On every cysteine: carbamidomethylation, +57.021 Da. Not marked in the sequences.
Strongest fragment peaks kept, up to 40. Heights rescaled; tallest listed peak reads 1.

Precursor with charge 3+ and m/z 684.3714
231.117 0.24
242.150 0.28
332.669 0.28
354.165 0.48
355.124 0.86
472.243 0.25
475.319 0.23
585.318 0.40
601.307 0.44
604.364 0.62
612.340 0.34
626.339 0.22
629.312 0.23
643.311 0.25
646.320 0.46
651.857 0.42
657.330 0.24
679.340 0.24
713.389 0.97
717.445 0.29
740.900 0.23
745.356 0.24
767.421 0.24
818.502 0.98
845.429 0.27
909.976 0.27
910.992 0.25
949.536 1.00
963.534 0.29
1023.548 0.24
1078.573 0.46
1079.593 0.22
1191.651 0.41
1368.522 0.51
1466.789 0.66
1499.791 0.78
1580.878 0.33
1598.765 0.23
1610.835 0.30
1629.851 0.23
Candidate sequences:
#1 TLQEIFQIEMTIESIKK (99%)
Modified residues: none; Molecular formula: C92H155N21O29S; Intensity explained: 38%; Order not shown by the fragments: T1-E4, F6-Q7, S14-K17
Explained peaks:
mz,ion
475.32,y4
604.36,y5
717.45,y6
818.50,y7
949.54,y8
1078.57,y9
1191.65,y10
1466.79,y12
472.24,b4
585.32,b5
651.86,y11-NH3++
909.98,y15-H2O++

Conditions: Material from Mus musculus was analysed. Sample conditions: material: sperm from caudal epididymis; time: 8 weeks old; multiplexed genotypes: Tmem232 knockout and wild type. Digest: trypsin. The mass spectrometer was timsTOF Pro. Note that fragments of known charge are reported as if singly charged.